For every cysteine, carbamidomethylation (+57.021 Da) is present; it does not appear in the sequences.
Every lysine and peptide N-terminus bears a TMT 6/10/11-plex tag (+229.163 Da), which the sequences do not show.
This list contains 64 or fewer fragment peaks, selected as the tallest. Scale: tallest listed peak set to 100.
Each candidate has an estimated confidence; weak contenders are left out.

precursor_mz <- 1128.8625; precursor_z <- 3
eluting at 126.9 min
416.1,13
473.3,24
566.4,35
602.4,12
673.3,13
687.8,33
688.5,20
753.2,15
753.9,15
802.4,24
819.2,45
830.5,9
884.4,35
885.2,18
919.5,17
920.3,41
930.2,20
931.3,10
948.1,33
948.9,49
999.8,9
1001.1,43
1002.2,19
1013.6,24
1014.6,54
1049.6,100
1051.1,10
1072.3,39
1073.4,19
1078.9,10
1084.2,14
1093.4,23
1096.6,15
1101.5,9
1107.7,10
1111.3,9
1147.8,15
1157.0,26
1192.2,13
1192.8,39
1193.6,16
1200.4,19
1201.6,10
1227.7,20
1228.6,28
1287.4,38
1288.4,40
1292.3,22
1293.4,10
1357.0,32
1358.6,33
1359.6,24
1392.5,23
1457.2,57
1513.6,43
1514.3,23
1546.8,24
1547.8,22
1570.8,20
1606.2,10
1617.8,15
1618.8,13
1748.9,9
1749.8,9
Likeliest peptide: KQDDADQDMMMAGMASQAAQEAEINAR
Est. probability: 0.99
Other possibilities: n/a
Elemental formula: C130[13C]8H228N38[15N]2O50S4
Monoisotopic mass: 3383.5620 Da
Bonds covered: 20 of 26
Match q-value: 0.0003
Protein match: Laminin subunit gamma-1 (LAMC1, P11047)
Taxon: Homo sapiens
Neutral mass: 3383.566 Da
Peak annotations: {"1049.6": "b15(2+)", "948.9": "b13(2+)", "819.2": "b10(2+)", "1001.1": "y9", "1513.6": "b24(2+)", "920.3": "b12(2+)", "1072.3": "y10", "1192.8": "b18(2+)", "1287.4": "y12", "884.4": "b11(2+)", "566.4": "b6(2+)", "1358.6": "y13", "687.8": "b8(2+)", "1357.0": "b21(2+)", "1157.0": "b17(2+)", "802.4": "y7", "1546.8": "y15", "473.3": "y4", "1359.6": "y13 M+1", "1093.4": "b16(2+)", "1392.5": "b22(2+)", "1292.3": "b20(2+)", "1547.8": "y15 M+1", "930.2": "y8", "1073.4": "y10 M+1", "1200.4": "y11", "1002.2": "y9 M+1", "753.2": "b9(2+)", "1617.8": "y16", "1084.2": "b16-H2O(2+)", "1618.8": "y16 M+1", "673.3": "y6", "416.1": "b3(2+)", "602.4": "y5", "931.3": "y8 M+1", "1201.6": "y11 M+1", "1606.2": "b26(2+)", "1748.9": "y17", "1749.8": "y17 M+1", "830.5": "b3"}

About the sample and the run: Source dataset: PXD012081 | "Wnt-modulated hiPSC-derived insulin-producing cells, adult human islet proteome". The sample was sourced from Homo sapiens. Recorded for this sample: run type: fraction series; material: hiPSC-derived pancreatic endocrine cells and adult pancreatic islets (mixed in TMT pool); extract: basic pH reversed-phase peptide fraction. The sample was digested using trypsin. Recorded with CID fragmentation (instrument: Orbitrap Fusion). Low-resolution MS/MS; allow 0.5 m/z on fragment masses.